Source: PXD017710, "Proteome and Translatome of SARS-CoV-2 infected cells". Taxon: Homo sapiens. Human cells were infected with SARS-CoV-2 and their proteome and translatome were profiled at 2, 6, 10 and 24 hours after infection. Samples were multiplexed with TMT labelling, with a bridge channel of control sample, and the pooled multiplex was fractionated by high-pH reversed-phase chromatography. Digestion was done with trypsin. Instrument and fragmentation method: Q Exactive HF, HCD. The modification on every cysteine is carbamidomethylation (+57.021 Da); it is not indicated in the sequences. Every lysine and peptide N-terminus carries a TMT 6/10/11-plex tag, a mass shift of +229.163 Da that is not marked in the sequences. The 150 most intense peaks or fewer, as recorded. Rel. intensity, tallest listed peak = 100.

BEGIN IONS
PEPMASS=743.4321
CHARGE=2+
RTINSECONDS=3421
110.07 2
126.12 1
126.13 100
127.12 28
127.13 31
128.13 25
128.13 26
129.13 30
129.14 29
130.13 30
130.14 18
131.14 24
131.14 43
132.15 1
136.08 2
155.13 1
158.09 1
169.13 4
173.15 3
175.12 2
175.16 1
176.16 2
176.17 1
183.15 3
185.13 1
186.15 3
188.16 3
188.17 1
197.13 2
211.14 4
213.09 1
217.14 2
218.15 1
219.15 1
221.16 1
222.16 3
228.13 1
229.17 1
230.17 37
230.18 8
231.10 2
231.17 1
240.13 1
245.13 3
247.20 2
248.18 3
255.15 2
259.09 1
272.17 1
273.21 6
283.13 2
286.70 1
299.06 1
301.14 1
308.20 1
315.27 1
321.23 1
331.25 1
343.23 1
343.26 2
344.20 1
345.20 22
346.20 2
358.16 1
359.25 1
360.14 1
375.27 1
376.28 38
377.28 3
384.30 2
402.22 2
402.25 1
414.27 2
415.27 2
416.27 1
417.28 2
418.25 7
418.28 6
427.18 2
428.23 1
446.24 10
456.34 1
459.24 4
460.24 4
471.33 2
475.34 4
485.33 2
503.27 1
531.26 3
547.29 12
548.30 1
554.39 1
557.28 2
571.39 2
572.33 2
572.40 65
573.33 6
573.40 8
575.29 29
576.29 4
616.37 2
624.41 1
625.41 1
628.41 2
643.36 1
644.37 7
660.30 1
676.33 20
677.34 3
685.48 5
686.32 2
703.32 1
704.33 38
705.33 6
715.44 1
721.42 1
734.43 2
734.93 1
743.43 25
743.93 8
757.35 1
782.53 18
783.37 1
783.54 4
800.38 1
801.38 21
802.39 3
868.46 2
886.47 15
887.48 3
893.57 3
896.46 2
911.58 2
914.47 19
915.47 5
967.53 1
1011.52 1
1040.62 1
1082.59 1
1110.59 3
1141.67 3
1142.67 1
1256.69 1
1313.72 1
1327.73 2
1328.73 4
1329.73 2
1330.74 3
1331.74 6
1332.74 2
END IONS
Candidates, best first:
- DTEEPLPVK, firm
PTMs: only the fixed ones
Molecular formula: C61[13C]8H114N12[15N]2O21
Mass error: +0.3 ppm
Explained intensity: 84%
Backbone bonds with an ion: 8 of 8
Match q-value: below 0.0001
Species: Homo sapiens
Observed mass: 1484.850 Da
Order taken from the database: none
What each peak is:
- 126.12: tag reporter
- 126.13: tag reporter
- 127.12: tag reporter
- 127.13: tag reporter
- 128.13: tag reporter
- 128.13: tag reporter
- 129.13: tag reporter
- 129.14: tag reporter
- 130.13: tag reporter
- 130.14: tag reporter
- 131.14: tag reporter
- 131.14: tag reporter
- 132.15: tag reporter isotope
- 169.13: int PV-CO
- 183.15: int PL-CO
- 197.13: int PV
- 211.14: int PL
- 213.09: int TE-H2O
- 230.17: whole tag
- 231.10: int TE
- 231.17: whole tag isotope
- 259.09: int EE
- 308.20: int PLP
- 345.20: b1
- 346.20: b1 isotope
- 359.25: y1-NH3
- 360.14: int TEE
- 376.28: y1
- 377.28: y1 isotope
- 418.25: a2
- 428.23: b2-H2O
- 446.24: b2
- 475.34: y2
- 547.29: a3
- 548.30: a3 isotope
- 554.39: y3-H2O
- 557.28: b3-H2O
- 572.40: y3
- 573.40: y3 isotope
- 575.29: b3
- 576.29: b3 isotope
- 676.33: a4
- 677.34: a4 isotope
- 685.48: y4
- 686.32: b4-H2O
- 704.33: b4
- 705.33: b4 isotope
- 734.43: parent-H2O^2
- 734.93: parent-H2O^2 isotope
- 743.43: parent^2
- 743.93: parent^2 isotope
- 782.53: y5
- 783.37: b5-H2O
- 783.54: y5 isotope
- 801.38: b5
- 802.39: b5 isotope
- 886.47: a6
- 887.48: a6 isotope
- 893.57: y6-H2O
- 896.46: b6-H2O
- 911.58: y6
- 914.47: b6
- 915.47: b6 isotope
- 1011.52: b7
- 1040.62: y7
- 1082.59: a8
- 1110.59: b8
- 1141.67: y8
- 1142.67: y8 isotope